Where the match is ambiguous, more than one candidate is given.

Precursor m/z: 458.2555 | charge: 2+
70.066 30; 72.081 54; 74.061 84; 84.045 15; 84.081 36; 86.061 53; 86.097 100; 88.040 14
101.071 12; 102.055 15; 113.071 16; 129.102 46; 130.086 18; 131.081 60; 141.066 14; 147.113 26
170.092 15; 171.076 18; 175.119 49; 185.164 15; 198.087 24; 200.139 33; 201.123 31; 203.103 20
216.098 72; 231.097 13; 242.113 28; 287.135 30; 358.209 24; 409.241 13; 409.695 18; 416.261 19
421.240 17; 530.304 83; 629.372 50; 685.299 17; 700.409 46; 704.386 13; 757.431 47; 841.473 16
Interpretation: [+57.0215]-TGGLANAVR [45%]
Measured neutral mass: 914.496 Da
Annotated peaks:
70.066 30 <?>; 72.081 54 <V immonium>; 74.061 84 <T immonium>; 84.045 15 <?>; 84.081 36 <?>; 86.061 53 <?>; 86.097 100 <L/I immonium>; 88.040 14 <?>
101.071 12 <?>; 102.055 15 <?>; 113.071 16 <?>; 129.102 46 <?>; 130.086 18 <?>; 131.081 60 <a1>; 141.066 14 <?>; 147.113 26 <?>
170.092 15 <?>; 171.076 18 <?>; 175.119 49 <y1>; 185.164 15 <?>; 198.087 24 <b2-H2O>; 200.139 33 <?>; 201.123 31 <?>; 203.103 20 <?>
216.098 72 <b2>; 231.097 13 <?>; 242.113 28 <?>; 287.135 30 <?>; 358.209 24 <?>; 409.241 13 <?>; 409.695 18 <?>; 416.261 19 <?>
421.240 17 <?>; 530.304 83 <y5>; 629.372 50 <?>; 685.299 17 <?>; 700.409 46 <y7>; 704.386 13 <?>; 757.431 47 <y8>; 841.473 16 <?>

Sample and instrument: The peptides come from proteins digested with trypsin. Instrument: Q Exactive, HCD.